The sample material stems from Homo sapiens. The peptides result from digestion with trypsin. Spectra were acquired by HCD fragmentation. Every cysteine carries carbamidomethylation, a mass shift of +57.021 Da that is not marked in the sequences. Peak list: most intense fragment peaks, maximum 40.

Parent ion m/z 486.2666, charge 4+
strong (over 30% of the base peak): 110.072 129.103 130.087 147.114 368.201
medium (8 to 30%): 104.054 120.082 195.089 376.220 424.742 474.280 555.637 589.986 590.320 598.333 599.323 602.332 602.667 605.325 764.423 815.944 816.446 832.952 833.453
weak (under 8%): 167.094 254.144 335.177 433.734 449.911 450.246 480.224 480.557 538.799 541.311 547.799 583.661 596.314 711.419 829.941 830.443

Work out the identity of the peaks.
y1 +K: 147.114
y3 +GM: 335.177
y6^2+ +RFI: 376.220
y7^2+ +N[Deamidated]: 433.734
y16^3+: 602.332
b2 +HG: 195.089
b5^2+ +VGR: 254.144
b7^2+ +ID: 368.201
b8^2+ +I: 424.742
b9^2+ +V: 474.280
b10^2+ +E: 538.799
b11^2+ +N[Deamidated]: 596.314
b12^3+ +R: 449.911
b15^2+ +FIG: 832.952
b15^3+: 555.637
b16^3+ +M: 599.323
y1-H2O: 129.103
y1-NH3: 130.087
y14-H2O^2+: 815.944
a2: 167.094
Imm-M: 104.054
Imm-H: 110.072
Imm-F: 120.082
b12^3+ M+1: 450.246
y16^3+ M+1: 602.667
y14-H2O^2+ M+1: 816.446
b15^2+ M+1: 833.453

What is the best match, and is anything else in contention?
  HGVGRIDIVEN[Deamidated]RFIGMK (prob. 99%)

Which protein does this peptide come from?
Argininosuccinate synthase (ASS1, P00966), residues 261 to 277.

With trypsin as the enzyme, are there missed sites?
Yes, 2: after R5 and R12.